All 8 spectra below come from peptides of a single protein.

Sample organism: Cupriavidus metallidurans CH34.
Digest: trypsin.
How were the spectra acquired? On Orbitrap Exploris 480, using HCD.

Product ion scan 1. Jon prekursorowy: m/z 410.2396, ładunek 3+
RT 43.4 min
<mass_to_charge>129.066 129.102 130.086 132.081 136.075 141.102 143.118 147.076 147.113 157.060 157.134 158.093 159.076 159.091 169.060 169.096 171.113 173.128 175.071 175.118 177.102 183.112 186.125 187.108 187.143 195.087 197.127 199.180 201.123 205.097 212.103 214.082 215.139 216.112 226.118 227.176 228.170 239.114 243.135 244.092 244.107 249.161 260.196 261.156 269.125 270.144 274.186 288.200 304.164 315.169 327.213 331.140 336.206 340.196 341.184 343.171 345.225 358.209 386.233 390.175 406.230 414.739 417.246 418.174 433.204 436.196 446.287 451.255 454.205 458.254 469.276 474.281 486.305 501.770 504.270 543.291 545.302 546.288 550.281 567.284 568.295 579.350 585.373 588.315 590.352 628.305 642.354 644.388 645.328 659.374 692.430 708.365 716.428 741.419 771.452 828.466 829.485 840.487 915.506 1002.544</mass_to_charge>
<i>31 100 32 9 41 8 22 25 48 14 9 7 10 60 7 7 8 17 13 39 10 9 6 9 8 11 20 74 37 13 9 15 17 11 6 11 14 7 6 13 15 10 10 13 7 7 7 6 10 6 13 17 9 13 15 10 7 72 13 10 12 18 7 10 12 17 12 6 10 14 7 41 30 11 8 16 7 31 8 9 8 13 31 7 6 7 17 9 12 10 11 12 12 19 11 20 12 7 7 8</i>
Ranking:
  ILSSGWVKPNK (secure, 99%)
Ion assignments:
129.102 y1-H2O
130.086 y1-NH3
147.113 y1
159.091 Imm-W
199.180 a2
227.176 b2
261.156 y2
331.140 SGW internal
340.196 y3-H2O
341.184 y3-NH3
358.209 y3
386.233 y6++
406.230 y7-NH3++
414.739 y7++
418.174 SSGW internal
458.254 b5
469.276 y4-NH3
486.305 y4
501.770 y9++
585.373 y5
771.452 y6
828.466 y7
915.506 y8
1002.544 y9
Probable co-eluting peptide: RAVFLGNEAVR/3 at m/z 411.23, with y1 175.118, y2 274.186, b3 327.213, y3 345.225, b4 474.281, y5 588.315, b6 644.388, y6 645.328

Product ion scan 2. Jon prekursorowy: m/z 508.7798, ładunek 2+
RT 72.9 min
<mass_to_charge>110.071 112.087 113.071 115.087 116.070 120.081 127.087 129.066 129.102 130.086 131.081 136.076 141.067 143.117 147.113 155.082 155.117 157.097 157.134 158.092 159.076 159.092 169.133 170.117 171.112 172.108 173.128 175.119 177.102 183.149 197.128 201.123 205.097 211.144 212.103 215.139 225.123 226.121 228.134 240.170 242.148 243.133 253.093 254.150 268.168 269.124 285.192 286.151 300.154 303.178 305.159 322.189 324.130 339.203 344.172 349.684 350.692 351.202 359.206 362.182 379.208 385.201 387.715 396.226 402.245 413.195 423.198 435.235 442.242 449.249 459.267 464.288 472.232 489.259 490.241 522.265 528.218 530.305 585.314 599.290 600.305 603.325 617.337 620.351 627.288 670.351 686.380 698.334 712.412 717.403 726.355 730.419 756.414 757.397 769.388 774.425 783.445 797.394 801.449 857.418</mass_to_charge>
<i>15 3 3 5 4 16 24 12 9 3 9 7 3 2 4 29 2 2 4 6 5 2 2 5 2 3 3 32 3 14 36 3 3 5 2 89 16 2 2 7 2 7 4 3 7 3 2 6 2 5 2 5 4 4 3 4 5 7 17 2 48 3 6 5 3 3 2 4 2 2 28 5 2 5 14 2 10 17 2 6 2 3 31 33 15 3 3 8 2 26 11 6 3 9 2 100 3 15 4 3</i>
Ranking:
  EIGPLQGFR (secure, 99%)
Ion assignments:
112.087 Imm-R-NH3
120.081 Imm-F
127.087 GP-CO internal
143.117 IG-CO internal
155.082 GP internal
158.092 y1-NH3
171.112 IG internal
175.119 y1
183.149 PL-CO internal
211.144 PL internal
215.139 a2
225.123 b2-H2O
242.148 LQ internal
243.133 b2
268.168 IGP internal
300.154 b3
305.159 y2-NH3
322.189 y2
339.203 PLQ internal
350.692 y6-NH3++
359.206 y6++
362.182 y3-NH3
379.208 y3
387.715 y7++
396.226 GPLQ internal
489.259 y4-H2O
490.241 y4-NH3
603.325 y5-NH3
620.351 y5
717.403 y6
757.397 y7-NH3
774.425 y7
Probable co-eluting peptide: GFAHDVVALSAGVQR/3 at m/z 509.61, with b2 205.097, y2 303.178, y3 402.245, b4 413.195, y4 459.267, b5 528.218, y5 530.305, y6 617.337, b6 627.288, b7 726.355, y7 730.419, b8 797.394

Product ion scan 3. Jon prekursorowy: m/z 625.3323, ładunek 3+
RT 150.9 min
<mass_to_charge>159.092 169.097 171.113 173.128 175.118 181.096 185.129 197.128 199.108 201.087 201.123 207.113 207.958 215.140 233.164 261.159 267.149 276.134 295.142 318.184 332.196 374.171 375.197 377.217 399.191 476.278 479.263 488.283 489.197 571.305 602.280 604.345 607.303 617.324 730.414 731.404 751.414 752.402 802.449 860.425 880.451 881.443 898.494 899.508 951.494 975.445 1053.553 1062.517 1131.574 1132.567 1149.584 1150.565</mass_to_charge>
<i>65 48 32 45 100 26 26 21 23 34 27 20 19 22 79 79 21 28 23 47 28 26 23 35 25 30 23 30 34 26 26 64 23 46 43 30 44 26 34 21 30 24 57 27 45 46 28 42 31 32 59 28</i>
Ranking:
  FLAVFFPTAEFQVTTR (secure, 99%)
Ion assignments:
175.118 y1
233.164 a2
261.159 b2
332.196 b3
377.217 y3
476.278 y4
604.345 y5
751.414 y6
880.451 y7
951.494 y8
1131.574 y10-H2O
1132.567 y10-NH3
1149.584 y10
Probable co-eluting peptide: LPFEDLMEPAIEIAER/3 at m/z 624.99, with y3 375.197, y4 488.283, b5 602.280, y5 617.324, y8 898.494, b8 975.445

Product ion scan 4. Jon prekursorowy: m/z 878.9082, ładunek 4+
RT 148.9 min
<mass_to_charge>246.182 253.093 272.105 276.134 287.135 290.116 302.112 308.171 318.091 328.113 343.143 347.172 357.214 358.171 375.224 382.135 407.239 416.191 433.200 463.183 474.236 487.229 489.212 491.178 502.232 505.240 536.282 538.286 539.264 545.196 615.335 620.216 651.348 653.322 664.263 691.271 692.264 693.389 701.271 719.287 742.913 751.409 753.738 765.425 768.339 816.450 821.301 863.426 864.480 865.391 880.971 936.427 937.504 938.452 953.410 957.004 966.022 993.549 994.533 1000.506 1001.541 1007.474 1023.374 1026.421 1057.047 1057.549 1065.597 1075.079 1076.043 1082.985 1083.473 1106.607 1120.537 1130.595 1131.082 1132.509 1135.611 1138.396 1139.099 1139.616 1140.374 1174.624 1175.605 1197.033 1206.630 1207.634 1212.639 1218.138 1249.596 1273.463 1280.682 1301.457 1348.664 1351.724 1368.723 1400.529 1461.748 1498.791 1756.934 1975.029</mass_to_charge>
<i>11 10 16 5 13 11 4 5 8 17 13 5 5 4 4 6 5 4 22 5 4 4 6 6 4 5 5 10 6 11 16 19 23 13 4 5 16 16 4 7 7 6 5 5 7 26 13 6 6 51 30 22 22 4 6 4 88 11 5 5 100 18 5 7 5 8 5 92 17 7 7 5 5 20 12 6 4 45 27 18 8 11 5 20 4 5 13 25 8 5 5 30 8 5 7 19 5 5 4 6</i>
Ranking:
  HDEYFESDDYVLSSAVGHLVEIAAPDDYEVK (secure, 99%)
Ion assignments:
246.182 y2
253.093 b2
308.171 GHL internal
318.091 SDD internal
328.113 PDD internal
357.214 y3-H2O
375.224 y3
382.135 b3
407.239 VGHL internal
433.200 y7++
491.178 PDDY internal
538.286 y4
545.196 b4
620.216 PDDYE internal
653.322 y5
692.264 b5
719.287 PDDYEV internal
768.339 y6
821.301 b6
865.391 y7
936.427 y8
1000.506 y19++
1007.474 y9
1023.374 b8
1026.421 b18++
1057.047 y20++
1057.549 y20++ isotope
1082.985 b19++
1120.537 y10
1132.509 b20++
1138.396 b9
1197.033 b21++
1249.596 y11
1273.463 a10
1301.457 b10
1348.664 y12
1400.529 b11
1461.748 y13

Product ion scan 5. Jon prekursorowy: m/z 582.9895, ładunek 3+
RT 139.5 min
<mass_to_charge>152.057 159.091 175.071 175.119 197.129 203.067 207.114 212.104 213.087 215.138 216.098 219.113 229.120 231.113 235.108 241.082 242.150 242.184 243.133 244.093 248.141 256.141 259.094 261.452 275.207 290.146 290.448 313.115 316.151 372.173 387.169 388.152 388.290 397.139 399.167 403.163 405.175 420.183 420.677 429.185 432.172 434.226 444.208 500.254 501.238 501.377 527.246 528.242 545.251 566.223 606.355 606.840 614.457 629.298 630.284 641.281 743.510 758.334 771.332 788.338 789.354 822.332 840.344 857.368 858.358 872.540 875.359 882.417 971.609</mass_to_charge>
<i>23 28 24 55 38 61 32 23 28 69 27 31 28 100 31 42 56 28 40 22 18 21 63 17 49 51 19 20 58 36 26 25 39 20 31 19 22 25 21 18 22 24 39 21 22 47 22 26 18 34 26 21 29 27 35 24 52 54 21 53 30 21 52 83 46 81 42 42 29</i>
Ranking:
  QFEIEEVEELLLKK (secure, 99%)
Ion assignments:
248.141 a2
275.207 y2
372.173 EIE internal
387.169 b3-H2O
388.152 b3-NH3
388.290 y3
405.175 b3
501.377 y4
606.840 y10-NH3++
614.457 y5
758.334 b6-H2O
872.540 y7
971.609 y8

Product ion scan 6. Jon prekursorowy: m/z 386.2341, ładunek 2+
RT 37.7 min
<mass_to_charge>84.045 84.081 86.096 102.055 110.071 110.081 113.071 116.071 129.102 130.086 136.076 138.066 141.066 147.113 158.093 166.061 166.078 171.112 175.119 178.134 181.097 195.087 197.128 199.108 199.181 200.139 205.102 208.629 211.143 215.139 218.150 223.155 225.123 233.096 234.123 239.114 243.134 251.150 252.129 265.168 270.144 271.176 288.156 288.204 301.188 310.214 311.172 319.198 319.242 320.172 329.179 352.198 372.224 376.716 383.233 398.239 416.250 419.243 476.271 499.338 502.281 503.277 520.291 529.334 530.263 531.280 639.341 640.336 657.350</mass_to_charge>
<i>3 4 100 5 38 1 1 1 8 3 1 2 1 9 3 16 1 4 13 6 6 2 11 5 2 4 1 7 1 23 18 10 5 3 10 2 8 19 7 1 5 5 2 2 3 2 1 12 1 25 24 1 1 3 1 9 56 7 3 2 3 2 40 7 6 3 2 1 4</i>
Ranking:
  ELIPTAK (secure, 99%)
Ion assignments:
84.045 Imm-E-H2O
84.081 Imm-K-NH3
86.096 Imm-L/I
102.055 a1
129.102 y1-H2O
130.086 y1-NH3
147.113 y1
171.112 PT-CO internal
181.097 PT-H2O internal
199.108 PT internal
200.139 y2-H2O
208.629 y4++
211.143 IP internal
215.139 a2
218.150 y2
225.123 b2-H2O
243.134 b2
265.168 y5++
270.144 PTA internal
301.188 y3-H2O
319.198 y3
398.239 y4-H2O
416.250 y4
529.334 y5

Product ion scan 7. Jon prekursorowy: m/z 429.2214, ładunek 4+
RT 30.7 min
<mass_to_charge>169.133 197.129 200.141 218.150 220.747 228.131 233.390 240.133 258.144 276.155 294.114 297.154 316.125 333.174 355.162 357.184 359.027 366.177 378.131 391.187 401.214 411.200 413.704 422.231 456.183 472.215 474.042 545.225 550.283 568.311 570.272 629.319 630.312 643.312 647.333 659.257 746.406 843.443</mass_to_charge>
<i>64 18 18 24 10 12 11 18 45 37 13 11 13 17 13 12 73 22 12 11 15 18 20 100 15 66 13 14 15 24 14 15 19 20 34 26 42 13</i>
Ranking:
  DDKDANLVPVQKDEK (secure, 99%)
Ion assignments:
258.144 y2-H2O
276.155 y2
391.187 y3
422.231 y7++
545.225 b5
568.311 PVQKD internal
629.319 y5-H2O
630.312 y5-NH3
647.333 y5
659.257 b6
746.406 y6
843.443 y7
Probable co-eluting peptide: RAEDPAFYDAK/3 at m/z 428.21, with y2 218.150, y3 333.174, b3 357.184, b4 472.215, y5 643.312

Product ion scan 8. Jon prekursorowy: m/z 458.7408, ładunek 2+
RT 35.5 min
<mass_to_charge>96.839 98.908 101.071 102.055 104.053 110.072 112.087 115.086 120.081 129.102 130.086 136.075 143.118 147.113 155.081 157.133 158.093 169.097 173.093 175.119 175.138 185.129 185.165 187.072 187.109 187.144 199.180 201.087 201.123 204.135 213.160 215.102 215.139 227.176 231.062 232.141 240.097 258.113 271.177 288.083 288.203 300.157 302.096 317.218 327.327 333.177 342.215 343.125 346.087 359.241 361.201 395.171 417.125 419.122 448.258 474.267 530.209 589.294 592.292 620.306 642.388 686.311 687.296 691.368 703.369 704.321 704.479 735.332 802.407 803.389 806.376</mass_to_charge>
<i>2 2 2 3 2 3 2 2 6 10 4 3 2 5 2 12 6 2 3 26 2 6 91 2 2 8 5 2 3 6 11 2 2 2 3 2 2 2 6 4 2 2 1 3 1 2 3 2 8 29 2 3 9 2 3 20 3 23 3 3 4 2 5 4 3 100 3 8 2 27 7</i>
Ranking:
  LVDDDALR (secure, 99%)
Ion assignments:
112.087 Imm-R-NH3
157.133 AL-CO internal
158.093 y1-NH3
175.119 y1
185.129 AL internal
185.165 a2
187.072 DA internal
187.109 VD-CO internal
213.160 b2
215.102 VD internal
231.062 DD internal
271.177 y2-NH3
288.203 y2
300.157 DAL internal
302.096 DDA internal
342.215 y3-NH3
346.087 DDD internal
359.241 y3
417.125 DDDA internal
474.267 y4
589.294 y5
686.311 y6-H2O
687.296 y6-NH3
704.321 y6
803.389 y7

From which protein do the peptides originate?
DNA topoisomerase (topB, Q1LHD5).

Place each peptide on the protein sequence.
HDEYFESDDYVLSSAVGHLVEIAAPDDYEVK (27-57), ILSSGWVKPNK (364-374), FLAVFFPTAEFQVTTR (413-428), DDKDANLVPVQKDEK (461-475), LVDDDALR (509-516), ELIPTAK (549-555), QFEIEEVEELLLKK (662-675), EIGPLQGFR (676-684).

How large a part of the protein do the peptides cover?
In residues: 111 of 891, or 12%.